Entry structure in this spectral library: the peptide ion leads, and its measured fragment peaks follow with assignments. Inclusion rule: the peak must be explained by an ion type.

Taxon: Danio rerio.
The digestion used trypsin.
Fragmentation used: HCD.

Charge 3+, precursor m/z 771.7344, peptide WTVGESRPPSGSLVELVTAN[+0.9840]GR
159.092 = 72 = immonium W
175.119 = 6 = y1
232.141 = 100 = y2
260.140 = 20 = a2
270.124 = 32 = b2-18
288.135 = 28 = b2
347.168 = 19 = y3
369.193 = 10 = b3-18
418.205 = 13 = y4
519.253 = 35 = y5
618.321 = 34 = y6
731.406 = 27 = y7
749.400 = 9 = y15(2+)
816.401 = 6 = b7
860.449 = 32 = y8
870.967 = 23 = y17(2+)
935.489 = 8 = y18(2+)
959.518 = 15 = y9
963.999 = 69 = y19(2+)
1013.534 = 84 = y20(2+)
1064.058 = 38 = y21(2+)
1224.568 = 7 = b12-17
1337.651 = 6 = b13-17
1354.677 = 6 = b13
1497.793 = 12 = y15
1695.860 = 9 = b16
1794.927 = 11 = b17
1895.973 = 6 = b18
Confidence: high, 99%

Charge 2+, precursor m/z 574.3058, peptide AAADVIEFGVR
120.081 = 33 = immonium F
143.082 = 75 = b2
175.119 = 32 = y1
187.072 = 12 = internal AD
214.119 = 18 = b3
258.110 = 13 = internal AAD
286.139 = 12 = internal ADV
329.146 = 26 = b4
331.209 = 25 = y3
478.278 = 34 = y4
607.322 = 53 = y5
720.406 = 100 = y6
819.474 = 40 = y7
934.501 = 55 = y8
1005.539 = 46 = y9
Confidence: fairly high, 90%

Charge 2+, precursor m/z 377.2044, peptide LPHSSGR
86.097 = 26 = immonium L/I
110.072 = 78 = immonium H
175.119 = 7 = y1
183.150 = 12 = a2
197.104 = 4 = internal HS-28
207.124 = 4 = internal PH-28
211.145 = 7 = b2
225.099 = 16 = internal HS
235.119 = 22 = internal PH
263.131 = 25 = y5-18(2+)
272.136 = 100 = y5(2+)
311.657 = 18 = y6-18(2+)
319.173 = 9 = y3
320.662 = 73 = y6(2+)
330.193 = 3 = b3-18
348.204 = 4 = b3
368.199 = 5 = parent-18(2+)
388.194 = 4 = y4-18
406.205 = 71 = y4
543.264 = 51 = y5
640.317 = 16 = y6
Confidence: high, 98%

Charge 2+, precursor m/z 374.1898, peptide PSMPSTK
84.081 = 17 = immonium K-17
129.103 = 35 = y1-18
147.113 = 24 = y1
157.098 = 38 = a2
167.082 = 18 = b2-18
185.092 = 44 = b2
248.161 = 22 = y2
298.122 = 23 = b3-18
335.194 = 28 = y3
414.234 = 18 = y4-18
432.246 = 100 = y4
563.290 = 30 = y5
650.321 = 92 = y6
Confidence: high, 99%